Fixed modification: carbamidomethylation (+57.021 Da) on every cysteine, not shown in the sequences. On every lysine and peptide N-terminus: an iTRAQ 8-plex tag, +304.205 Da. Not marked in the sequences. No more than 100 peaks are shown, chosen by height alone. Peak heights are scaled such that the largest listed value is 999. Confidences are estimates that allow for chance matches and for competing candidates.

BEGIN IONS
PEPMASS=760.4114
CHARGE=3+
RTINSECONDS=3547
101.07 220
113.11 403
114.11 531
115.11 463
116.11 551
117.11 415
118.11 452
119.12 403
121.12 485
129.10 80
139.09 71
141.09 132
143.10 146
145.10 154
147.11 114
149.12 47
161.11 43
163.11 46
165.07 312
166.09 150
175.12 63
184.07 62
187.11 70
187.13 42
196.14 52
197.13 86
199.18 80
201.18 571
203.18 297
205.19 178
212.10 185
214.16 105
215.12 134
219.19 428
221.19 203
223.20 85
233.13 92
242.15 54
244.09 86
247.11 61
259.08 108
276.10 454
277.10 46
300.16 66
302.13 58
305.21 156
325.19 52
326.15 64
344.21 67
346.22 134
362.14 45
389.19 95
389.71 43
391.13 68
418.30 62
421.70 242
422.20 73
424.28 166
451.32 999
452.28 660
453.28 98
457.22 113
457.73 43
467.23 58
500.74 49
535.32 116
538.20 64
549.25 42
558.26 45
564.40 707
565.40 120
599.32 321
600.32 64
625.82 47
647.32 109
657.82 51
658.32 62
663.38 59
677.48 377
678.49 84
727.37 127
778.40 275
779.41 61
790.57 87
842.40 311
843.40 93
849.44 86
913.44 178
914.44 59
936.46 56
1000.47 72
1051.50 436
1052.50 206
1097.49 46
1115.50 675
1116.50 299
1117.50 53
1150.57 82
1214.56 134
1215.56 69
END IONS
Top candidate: FM[Oxidation]QDASDVM[Oxidation]QLLLK
Match probability: 99%
Other candidates: none in contention
Modified residues: oxidation on M2 and oxidation on M9
Chemical formula: C86[13C]14H167N23[15N]2O30S2
Mass error: -1.7 ppm
Share of listed intensity explained: 65%
Bond coverage: 12 of 13
Labelled peaks: 451.32 = y1, 564.40 = y2, 1115.50 = b7, 452.28 = b1, 116.11 = tag reporter, 114.11 = tag reporter, 121.12 = tag reporter, 115.11 = tag reporter, 118.11 = tag reporter, 1051.50 = b7-CH4SO, 117.11 = tag reporter, 119.12 = tag reporter, 113.11 = tag reporter, 677.48 = y3, 599.32 = b2, 842.40 = b4, 1116.50 = b7 iso1, 778.40 = b4-CH4SO, 101.07 = Q immonium, 1052.50 = b7-CH4SO iso1, 913.44 = b5, 424.28 = a1, 305.21 = intact tag, 1214.56 = b8, 727.37 = b3, 565.40 = y2 iso1, 535.32 = b2-CH4SO, 453.28 = b1 iso1, 389.19 = int M[Oxidation]QL, 843.40 = b4 iso1, 790.57 = y4, 849.44 = b5-CH4SO, 678.49 = y3 iso1, 1150.57 = b8-CH4SO, 1000.47 = b6, 1215.56 = b8 iso1, 391.13 = int M[Oxidation]QD, 600.32 = b2 iso1, 779.41 = b4-CH4SO iso1, 914.44 = b5 iso1, 663.38 = b3-CH4SO, 302.13 = int SDV, 936.46 = b6-CH4SO, 1117.50 = b7 iso2, 1097.49 = b7-H2O, 362.14 = int DVM[Oxidation]

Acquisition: Sample from Rattus rattus. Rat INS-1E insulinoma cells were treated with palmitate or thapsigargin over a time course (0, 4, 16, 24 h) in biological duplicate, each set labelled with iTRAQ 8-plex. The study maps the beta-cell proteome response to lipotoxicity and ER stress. The sample: material: INS-1E insulinoma cells; strain: INS-1E. Proteins were proteolysed with trypsin. MS2 spectra: HCD, acquired on LTQ Orbitrap Velos.